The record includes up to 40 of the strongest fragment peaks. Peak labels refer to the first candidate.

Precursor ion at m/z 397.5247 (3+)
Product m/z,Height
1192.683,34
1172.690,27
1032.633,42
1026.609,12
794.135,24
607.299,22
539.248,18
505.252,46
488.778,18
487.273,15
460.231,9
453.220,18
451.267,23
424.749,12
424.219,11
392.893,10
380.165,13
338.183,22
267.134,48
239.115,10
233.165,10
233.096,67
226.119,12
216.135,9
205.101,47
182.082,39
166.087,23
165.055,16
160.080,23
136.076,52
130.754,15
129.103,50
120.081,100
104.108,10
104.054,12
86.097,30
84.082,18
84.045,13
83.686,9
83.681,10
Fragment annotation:
ion	m/z
immonium K-17	84.082
immonium F	120.081
immonium Y	136.076
y1	182.082
y3	424.219
b4	505.252
y4	539.248
Top hit: SRFNFDNKY (0.99)
Calculated monoisotopic mass: 1189.5516 Da | Mass error: +0.5 ppm | Matched intensity: 28% | Bonds covered: 4 of 8 | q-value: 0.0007 | Protein match: Protein strawberry notch homolog 1 (SBNO1, A3KN83) | Position in protein: 1033-1041 | Protein's organism: Homo sapiens | Observed mass: 1189.552 Da | Residues whose order the peaks leave open: S1-N4, N7-K8

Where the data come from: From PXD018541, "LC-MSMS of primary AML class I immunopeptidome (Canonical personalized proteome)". Organism of origin: Homo sapiens. Sample preparation did not include digestion with a protease. The instrument used was Q Exactive HF.